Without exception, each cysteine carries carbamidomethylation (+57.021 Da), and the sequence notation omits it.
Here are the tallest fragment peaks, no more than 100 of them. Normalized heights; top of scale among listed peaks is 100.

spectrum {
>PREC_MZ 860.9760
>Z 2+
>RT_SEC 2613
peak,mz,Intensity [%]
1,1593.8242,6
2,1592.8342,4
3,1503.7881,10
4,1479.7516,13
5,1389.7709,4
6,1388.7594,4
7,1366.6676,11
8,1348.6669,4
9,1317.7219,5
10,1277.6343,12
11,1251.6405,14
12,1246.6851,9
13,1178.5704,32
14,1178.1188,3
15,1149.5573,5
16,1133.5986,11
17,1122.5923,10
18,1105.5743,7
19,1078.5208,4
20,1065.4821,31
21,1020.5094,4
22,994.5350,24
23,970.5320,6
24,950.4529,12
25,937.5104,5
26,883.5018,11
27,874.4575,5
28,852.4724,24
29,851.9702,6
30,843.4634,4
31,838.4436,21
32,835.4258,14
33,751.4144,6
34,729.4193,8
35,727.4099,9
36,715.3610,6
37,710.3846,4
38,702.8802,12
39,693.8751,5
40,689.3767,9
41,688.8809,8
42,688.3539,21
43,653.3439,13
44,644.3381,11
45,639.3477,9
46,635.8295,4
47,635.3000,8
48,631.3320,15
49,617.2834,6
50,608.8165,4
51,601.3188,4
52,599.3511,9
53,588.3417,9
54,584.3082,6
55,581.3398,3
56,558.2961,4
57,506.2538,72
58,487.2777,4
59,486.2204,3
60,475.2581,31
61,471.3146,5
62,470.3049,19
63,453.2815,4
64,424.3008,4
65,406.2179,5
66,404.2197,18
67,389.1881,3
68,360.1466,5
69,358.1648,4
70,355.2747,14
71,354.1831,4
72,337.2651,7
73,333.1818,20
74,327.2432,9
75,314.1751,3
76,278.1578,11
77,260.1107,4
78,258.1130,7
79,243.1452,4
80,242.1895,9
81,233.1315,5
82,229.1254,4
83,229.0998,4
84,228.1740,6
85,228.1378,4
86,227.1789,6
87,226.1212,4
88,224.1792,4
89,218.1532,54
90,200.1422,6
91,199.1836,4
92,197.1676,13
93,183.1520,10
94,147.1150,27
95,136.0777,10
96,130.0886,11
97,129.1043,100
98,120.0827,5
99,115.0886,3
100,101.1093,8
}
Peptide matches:
1. KLLDEQGVSYIAADAK, probability 99%
Formula: C76H125N19O26
Precursor mass error: +19.2 ppm
Matched intensity: 55%
Protein: dTDP-4-dehydrorhamnose reductase (rfbD, A0A2R7ZYF1)
Taxon: Carnobacterium divergens
Neutral mass: 1719.937 Da
Marked peaks: 129.1043 y1-H2O, 218.1532 y2, 475.2581 y5, 147.1150 y1, 994.5350 y10, 838.4436 y8, 333.1818 y3, 470.3049 b4, 404.2197 y4, 355.2747 b3, 1251.6405 y12, 1479.7516 y14, 1366.6676 y13, 883.5018 b8, 130.0886 y1-NH3, 1133.5986 b10, 136.0777 imm(Y), 1122.5923 y11, 1503.7881 b14, 242.1895 b2, 727.4099 b6, 1246.6851 b11, 588.3417 y6, 599.3511 b5, 101.1093 a1, 337.2651 b3-H2O, 258.1130 int EQ, 1105.5743 y11-NH3, 751.4144 y7, 851.9702 parent-H2O++, 200.1422 y2-H2O, 227.1789 int LL, 970.5320 b9, 1593.8242 y15 isotope, 937.5104 y9, 1317.7219 b12, 199.1836 int LL-CO, 1592.8342 y15, 453.2815 b4-NH3, 1348.6669 y13-H2O, 558.2961 b10-H2O++, 224.1792 b2-H2O, 1389.7709 b13 isotope, 1388.7594 b13, 710.3846 b6-NH3, 358.1648 int LDE, 581.3398 b5-H2O

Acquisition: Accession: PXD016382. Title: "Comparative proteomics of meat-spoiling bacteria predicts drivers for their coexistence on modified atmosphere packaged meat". The sample: material: bacterial cells; medium: meat simulation medium; time: exponential growth phase. enzyme=trypsin. Peptides were fragmented with HCD and the spectra were recorded on Q Exactive HF-X.